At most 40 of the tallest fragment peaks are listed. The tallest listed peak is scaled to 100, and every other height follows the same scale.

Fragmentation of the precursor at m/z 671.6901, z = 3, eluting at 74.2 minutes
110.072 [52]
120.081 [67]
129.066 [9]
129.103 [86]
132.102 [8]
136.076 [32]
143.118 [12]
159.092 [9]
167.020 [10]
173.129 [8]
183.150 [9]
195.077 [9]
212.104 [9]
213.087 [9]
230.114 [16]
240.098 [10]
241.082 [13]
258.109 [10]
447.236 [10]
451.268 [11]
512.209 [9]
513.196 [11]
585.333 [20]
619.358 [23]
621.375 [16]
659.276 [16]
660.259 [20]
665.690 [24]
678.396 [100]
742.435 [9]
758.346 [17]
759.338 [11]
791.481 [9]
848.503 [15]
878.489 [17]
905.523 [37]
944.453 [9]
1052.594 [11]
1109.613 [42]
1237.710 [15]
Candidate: QEGSQFVKGFGGIGGILRY, 0.99
Calculated mass: 2012.0480 Da
Share of listed intensity explained: 69%
Backbone bonds with an ion: 11 of 18
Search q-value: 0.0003
Species: Homo sapiens
Measured neutral mass: 2012.048 Da
Interpreted peaks: 120.081 [immonium F] | 136.076 [immonium Y] | 230.114 [a_2] | 240.098 [b_2-H2O] | 241.082 [b_2-NH3] | 258.109 [b_2] | 451.268 [y_3] | 512.209 [b_5-H2O] | 513.196 [b_5-NH3] | 619.358 [y_12++] | 621.375 [y_5] | 659.276 [b_6-H2O] | 660.259 [b_6-NH3] | 665.690 [p-H2O+++] | 678.396 [y_6] | 742.435 [y_14++] | 758.346 [b_7-H2O] | 759.338 [b_7-NH3] | 791.481 [y_7] | 848.503 [y_8] | 878.489 [y_17++] | 905.523 [y_9] | 944.453 [b_9-NH3] | 1052.594 [y_10] | 1109.613 [y_11] | 1237.710 [y_12]

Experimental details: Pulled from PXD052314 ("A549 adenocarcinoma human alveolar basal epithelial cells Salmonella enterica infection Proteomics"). Organisms in this study: Escherichia coli and Homo sapiens. Sample conditions: strain: A549; material: cells. Digestion: none; peptides measured without protease treatment. Spectra were recorded on Orbitrap Exploris 480 using HCD fragmentation.